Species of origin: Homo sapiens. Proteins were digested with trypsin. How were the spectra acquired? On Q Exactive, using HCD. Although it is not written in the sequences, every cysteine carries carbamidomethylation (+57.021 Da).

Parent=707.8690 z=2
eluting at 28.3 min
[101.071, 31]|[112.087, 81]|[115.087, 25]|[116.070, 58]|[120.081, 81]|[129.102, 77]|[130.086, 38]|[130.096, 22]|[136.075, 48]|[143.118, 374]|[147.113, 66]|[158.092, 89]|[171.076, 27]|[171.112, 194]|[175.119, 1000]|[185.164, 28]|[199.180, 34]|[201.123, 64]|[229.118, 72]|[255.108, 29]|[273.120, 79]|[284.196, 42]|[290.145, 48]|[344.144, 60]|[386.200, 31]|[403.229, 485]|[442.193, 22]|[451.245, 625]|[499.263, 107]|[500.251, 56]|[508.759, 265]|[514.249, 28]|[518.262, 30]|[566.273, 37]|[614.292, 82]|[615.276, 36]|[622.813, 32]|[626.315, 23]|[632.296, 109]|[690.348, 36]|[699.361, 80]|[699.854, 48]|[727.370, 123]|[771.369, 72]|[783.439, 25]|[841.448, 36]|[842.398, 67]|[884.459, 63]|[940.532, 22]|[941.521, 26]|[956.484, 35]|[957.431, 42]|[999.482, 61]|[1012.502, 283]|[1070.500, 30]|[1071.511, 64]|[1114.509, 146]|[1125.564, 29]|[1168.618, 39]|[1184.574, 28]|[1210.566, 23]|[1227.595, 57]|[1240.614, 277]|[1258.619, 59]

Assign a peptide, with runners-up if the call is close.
{"GLLDDLRNDLDR": "confident, 99%"}

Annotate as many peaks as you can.
175.12 [y1]; 290.15 [y2]; 403.23 [y3]; 632.30 [y5]; 451.25 [y7(2+)]; 508.76 [y8(2+)]; 566.27 [y9(2+)]; 622.81 [y10(2+)]; 171.11 [b2]; 284.20 [b3]; 514.25 [b5]; 783.44 [b7]; 1012.50 [b9]; 1240.61 [b11]; 158.09 [y1-NH3]; 273.12 [y2-NH3]; 386.20 [y3-NH3]; 614.29 [y5-H2O]; 615.28 [y5-NH3]; 771.37 [y6-NH3]; 884.46 [y7-NH3]; 999.48 [y8-NH3]; 1114.51 [y9-NH3]; 1227.60 [y10-NH3]; 143.12 [a2]; 201.12 [internal LD-CO]; 229.12 [internal LD]; 344.14 [internal LDD]; 499.26 [internal DLRN]; 112.09 [Imm-R-NH3]

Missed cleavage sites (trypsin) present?
No cut occurred after R7, so the count is 1.

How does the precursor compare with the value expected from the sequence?
A theoretical m/z of 707.8679 puts the error at +1.6 ppm.

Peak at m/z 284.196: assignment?
m/z 284.196: b3, the first 3 residues (GLL), charge 1+.

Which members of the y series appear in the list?
y1, y2, y3, y5, y7, y8, y9 and y10.